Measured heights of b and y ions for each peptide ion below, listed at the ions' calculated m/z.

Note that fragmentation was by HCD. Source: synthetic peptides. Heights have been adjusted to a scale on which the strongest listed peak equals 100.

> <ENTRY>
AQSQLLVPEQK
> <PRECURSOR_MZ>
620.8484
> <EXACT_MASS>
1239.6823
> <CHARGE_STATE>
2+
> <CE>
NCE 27
147.113;2.2 y1
200.103;28.2 b2
275.171;6.9 y2
287.135;5.2 b3
404.214;1.5 y3
413.755;0.1 y7 2+
415.194;3.4 b4
477.785;0.4 y8 2+
501.267;100.0 y4
521.301;0.9 y9 2+
528.278;6.8 b5
585.330;0.8 y10 2+
600.335;20.7 y5
641.362;5.3 b6
713.419;19.3 y6
740.430;5.7 b7
826.503;13.1 y7
837.483;0.1 b8
954.562;4.5 y8
966.525;0.2 b9
1041.594;25.0 y9
1094.584;0.3 b10
1169.652;0.1 y10

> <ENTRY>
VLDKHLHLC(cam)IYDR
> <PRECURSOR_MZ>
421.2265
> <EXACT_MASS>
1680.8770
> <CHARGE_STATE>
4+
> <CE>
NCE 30
175.119;59.5 y1
213.160;12.6 b2
227.108;5.0 y3 2+
290.146;33.0 y2
328.187;1.4 b3
372.871;1.6 b9 3+
409.541;4.1 y9 3+
420.208;2.3 y6 2+
422.245;6.8 b7 2+
452.240;13.4 y10 3+
453.209;100.0 y3
456.282;1.4 b4
478.787;13.0 b8 2+
488.737;16.3 y7 2+
490.582;18.8 y11 3+
528.277;43.0 y12 3+
545.279;12.8 y8 2+
558.803;17.9 b9 2+
566.293;39.0 y4
613.809;39.7 y9 2+
677.856;20.2 y10 2+
726.324;44.6 y5
735.370;24.1 y11 2+
839.408;20.3 y6
976.467;21.7 y7
1089.551;8.7 y8

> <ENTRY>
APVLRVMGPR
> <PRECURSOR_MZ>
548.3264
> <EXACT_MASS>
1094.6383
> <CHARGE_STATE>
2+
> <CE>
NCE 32
169.097;100.0 b2
175.119;78.1 y1
268.166;58.8 b3
272.172;20.4 y2
329.193;49.4 y3
358.205;12.8 y6 2+
381.250;12.6 b4
412.744;4.2 b8 2+
414.747;15.9 y7 2+
460.234;41.3 y4
464.281;13.5 y8 2+
512.808;65.4 y9 2+
537.351;44.3 b5
559.302;82.2 y5
636.419;14.0 b6
715.403;7.3 y6
767.460;48.4 b7
824.481;46.5 b8
828.487;5.1 y7
921.534;33.8 b9
927.556;6.7 y8

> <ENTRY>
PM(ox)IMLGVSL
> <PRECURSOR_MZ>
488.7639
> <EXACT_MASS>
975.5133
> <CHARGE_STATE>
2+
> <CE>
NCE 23
132.102;79.4 y1
219.134;100.0 y2
358.180;17.6 b3
488.308;38.1 y5
489.220;24.8 b4
602.304;16.1 b5
659.326;25.1 b6
758.394;46.3 b7
845.426;16.1 b8

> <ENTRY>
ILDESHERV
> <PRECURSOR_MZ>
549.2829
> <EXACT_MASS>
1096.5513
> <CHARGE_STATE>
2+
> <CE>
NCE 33
227.175;9.5 b2
274.187;5.0 y2
314.164;4.8 y5 2+
436.199;16.8 y7 2+
492.741;41.6 y8 2+
540.289;10.6 y4
627.321;23.2 y5
756.363;23.6 y6
871.390;100.0 y7
984.474;35.9 y8

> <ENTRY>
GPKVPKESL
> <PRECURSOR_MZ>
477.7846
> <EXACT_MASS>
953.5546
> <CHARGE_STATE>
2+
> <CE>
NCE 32
132.102;14.6 y1
155.081;26.5 b2
219.134;29.9 y2
283.176;34.2 b3
304.200;4.8 b6 2+
348.177;2.9 y3
368.721;17.2 b7 2+
382.245;85.4 b4
400.747;3.6 y7 2+
412.237;16.6 b8 2+
449.274;9.8 y8 2+
476.271;11.9 y4
479.298;4.3 b5
573.324;100.0 y5
607.393;2.3 b6
672.393;30.4 y6
736.435;9.9 b7
800.488;17.7 y7
823.467;2.5 b8